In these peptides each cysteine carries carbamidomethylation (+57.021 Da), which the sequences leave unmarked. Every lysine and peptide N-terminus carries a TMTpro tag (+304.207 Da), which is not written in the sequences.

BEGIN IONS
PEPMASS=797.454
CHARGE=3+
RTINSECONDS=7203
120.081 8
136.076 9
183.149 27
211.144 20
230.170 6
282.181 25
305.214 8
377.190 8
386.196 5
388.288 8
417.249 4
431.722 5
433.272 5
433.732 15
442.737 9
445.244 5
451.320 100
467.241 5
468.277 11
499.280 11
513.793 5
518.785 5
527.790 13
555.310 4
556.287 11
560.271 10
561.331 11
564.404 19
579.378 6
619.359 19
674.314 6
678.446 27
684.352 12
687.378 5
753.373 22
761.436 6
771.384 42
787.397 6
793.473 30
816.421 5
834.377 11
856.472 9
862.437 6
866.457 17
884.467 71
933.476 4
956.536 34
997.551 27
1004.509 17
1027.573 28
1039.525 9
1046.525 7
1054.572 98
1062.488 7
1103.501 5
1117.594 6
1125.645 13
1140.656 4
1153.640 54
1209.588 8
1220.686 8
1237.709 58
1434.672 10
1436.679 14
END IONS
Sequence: YSESLLGVPIAYDNIK - 0.99
PTMs: only the fixed ones
Chemical formula: C98[13C]14H178N20[15N]4O32
Theoretical neutral mass: 2389.3390 Da
Share of listed intensity explained: 76%
Bond coverage: 15 of 15
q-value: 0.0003
Order not shown by the fragments: none
Fragment ions: [(451.320, "y1"), (564.404, "y2"), (678.446, "y3"), (793.473, "y4"), (956.536, "y5"), (1027.573, "y6"), (1140.656, "y7"), (1237.709, "y8"), (619.359, "y8(2+)"), (468.277, "b1"), (555.310, "b2"), (684.352, "b3"), (771.384, "b4"), (884.467, "b5"), (997.551, "b6"), (1054.572, "b7"), (1153.640, "b8"), (1220.686, "y8-NH3"), (753.373, "b4-H2O"), (866.457, "b5-H2O"), (856.472, "a5"), (1125.645, "a8"), (183.149, "internal-PI-CO"), (211.144, "internal-PI"), (282.181, "internal-PIA"), (445.244, "internal-PIAY"), (560.271, "internal-PIAYD"), (674.314, "internal-PIAYDN"), (136.076, "imm(Y)"), (305.214, "intact tag")]

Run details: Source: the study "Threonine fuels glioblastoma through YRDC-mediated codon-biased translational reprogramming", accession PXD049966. organism=Homo sapiens. Experimental condition: strain: GSC456; material: glioblastoma stem cells; health: glioblastoma; fraction: 04. Proteolytic enzyme: trypsin. The fragmentation method was HCD, and the measurements were made on Orbitrap Fusion Lumos.